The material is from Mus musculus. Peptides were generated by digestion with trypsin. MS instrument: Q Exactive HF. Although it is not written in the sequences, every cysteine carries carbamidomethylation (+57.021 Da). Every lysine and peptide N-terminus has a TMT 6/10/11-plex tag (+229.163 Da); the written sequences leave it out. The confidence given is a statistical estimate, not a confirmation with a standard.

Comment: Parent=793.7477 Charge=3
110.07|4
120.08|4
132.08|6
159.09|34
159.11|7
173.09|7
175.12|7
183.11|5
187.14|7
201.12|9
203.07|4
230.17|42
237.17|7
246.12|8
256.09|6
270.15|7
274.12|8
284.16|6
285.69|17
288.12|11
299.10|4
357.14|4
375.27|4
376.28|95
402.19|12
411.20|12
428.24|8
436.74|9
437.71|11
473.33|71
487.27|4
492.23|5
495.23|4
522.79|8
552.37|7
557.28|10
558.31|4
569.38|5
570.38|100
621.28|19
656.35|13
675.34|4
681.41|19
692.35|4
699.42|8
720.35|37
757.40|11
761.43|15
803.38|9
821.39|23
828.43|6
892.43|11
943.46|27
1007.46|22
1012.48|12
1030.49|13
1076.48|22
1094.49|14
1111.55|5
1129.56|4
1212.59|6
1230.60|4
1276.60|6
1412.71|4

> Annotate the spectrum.
immonium W = 159.09; TA internal = 173.09; VT-H2O internal = 183.11; VT internal = 201.12; DS internal = 203.07; tag ion = 230.17; y2 2+ = 237.17; SW-CO internal = 246.12; SW internal = 274.12; y3 2+ = 285.69; TAD internal = 288.12; y1 = 376.28; b2-CH4SO = 428.24; y2 = 473.33; b2 = 492.23; y3-H2O = 552.37; b3-CH4SO = 557.28; y3 = 570.38; b3 = 621.28; b4-CH4SO = 656.35; y4-H2O = 681.41; a4 = 692.35; y4 = 699.42; b4 = 720.35; b5-CH4SO = 757.40; b5-H2O = 803.38; b5 = 821.39; b6-CH4SO = 828.43; b6 = 892.43; b7-CH4SO = 943.46; b7 = 1007.46; b8-CH4SO = 1030.49; b8-H2O = 1076.48; b8 = 1094.49; b9-CH4SO = 1129.56; b10-CH4SO = 1230.60; b10-H2O = 1276.60

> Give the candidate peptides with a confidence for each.
1. M(ox)DEVTADSVTLSWEPPK: 0.99

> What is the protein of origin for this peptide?
Titin (Ttn, A2ASS6), residues 24039 to 24055.